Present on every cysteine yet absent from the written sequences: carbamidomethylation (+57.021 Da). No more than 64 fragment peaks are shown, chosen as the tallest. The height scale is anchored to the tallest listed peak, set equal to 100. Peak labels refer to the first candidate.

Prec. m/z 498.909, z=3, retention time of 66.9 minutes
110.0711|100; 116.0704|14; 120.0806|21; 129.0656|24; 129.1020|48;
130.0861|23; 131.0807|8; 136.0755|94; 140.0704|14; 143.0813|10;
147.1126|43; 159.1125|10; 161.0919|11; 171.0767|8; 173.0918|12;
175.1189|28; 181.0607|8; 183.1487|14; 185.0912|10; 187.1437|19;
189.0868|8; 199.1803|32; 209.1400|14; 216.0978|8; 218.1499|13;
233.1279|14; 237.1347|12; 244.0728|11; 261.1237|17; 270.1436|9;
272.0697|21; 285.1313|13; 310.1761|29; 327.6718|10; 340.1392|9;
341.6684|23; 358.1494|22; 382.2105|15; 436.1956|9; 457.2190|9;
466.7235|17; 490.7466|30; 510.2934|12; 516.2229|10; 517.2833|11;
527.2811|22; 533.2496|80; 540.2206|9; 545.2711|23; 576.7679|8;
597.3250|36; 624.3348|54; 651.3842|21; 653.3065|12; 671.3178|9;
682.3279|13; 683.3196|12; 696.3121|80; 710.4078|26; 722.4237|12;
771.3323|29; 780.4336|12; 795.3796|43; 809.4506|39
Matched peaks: 175.1189 y1 +R; 436.1956 y3 +TC; 533.2496 y4 +P; 696.3121 y5 +Y; 795.3796 y6 +V; 466.7235 y7++ +H; 576.7679 y9++ +GY; 516.2229 y4-NH3; 382.2105 b4-H2O; 545.2711 b5-H2O; 682.3279 b6-H2O; 683.3196 b6-NH3; 341.6684 b6-H2O++; 358.1494 GYH internal; 457.2190 GYHV internal; 110.0711 imm H; 136.0755 imm Y
Rank 1: QTLGYHVYPTCR [high, 99%]
Elemental formula: C66H99N19O19S | Share of listed intensity explained: 41% | Bond coverage: 7 of 11 | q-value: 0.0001 | Species: Mus musculus | Observed mass: 1493.705 Da

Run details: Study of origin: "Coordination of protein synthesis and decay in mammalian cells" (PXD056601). This one is from Mus musculus. Enzyme used for proteolysis: trypsin. For these measurements the instrument was Orbitrap Exploris 480 and fragmentation was done by HCD.